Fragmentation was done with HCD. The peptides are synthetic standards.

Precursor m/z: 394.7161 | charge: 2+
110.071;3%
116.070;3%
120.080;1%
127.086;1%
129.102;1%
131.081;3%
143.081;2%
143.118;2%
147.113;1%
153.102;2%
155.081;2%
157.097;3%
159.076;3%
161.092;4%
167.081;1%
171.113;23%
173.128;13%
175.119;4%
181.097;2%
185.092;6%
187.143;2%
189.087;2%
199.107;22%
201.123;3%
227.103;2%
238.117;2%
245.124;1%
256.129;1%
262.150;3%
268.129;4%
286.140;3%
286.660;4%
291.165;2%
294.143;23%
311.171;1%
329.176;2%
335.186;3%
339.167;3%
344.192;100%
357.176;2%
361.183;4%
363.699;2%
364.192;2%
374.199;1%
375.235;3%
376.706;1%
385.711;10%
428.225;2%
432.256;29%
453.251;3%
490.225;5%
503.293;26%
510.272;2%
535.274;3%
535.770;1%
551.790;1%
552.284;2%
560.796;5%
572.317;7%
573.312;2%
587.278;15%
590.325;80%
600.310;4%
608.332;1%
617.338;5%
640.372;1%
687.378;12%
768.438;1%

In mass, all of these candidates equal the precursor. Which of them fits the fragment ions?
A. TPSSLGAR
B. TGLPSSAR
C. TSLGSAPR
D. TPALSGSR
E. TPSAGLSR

The answer is E.

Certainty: 0.99
Fragment assignments: y1 175.119; y2 262.150; y3 375.235; y4 432.256; y5 503.293; y6 590.325; y7 687.378; y7++ 344.192; b2 199.107; b3 286.140; b4 357.176; y2-NH3 245.124; y6-H2O 572.317; y6-H2O++ 286.660; y7-H2O++ 335.186; b2-H2O 181.097; b3-H2O 268.129; b4-H2O 339.167; a2 171.113; parent-H2O++ 385.711; internal SA-CO 131.081; internal PS-CO 157.097; internal SA 159.076; internal PS-H2O 167.081; internal LS-CO 173.128; internal PS 185.092; internal LS 201.123; internal PSA-H2O 238.117; internal PSA 256.129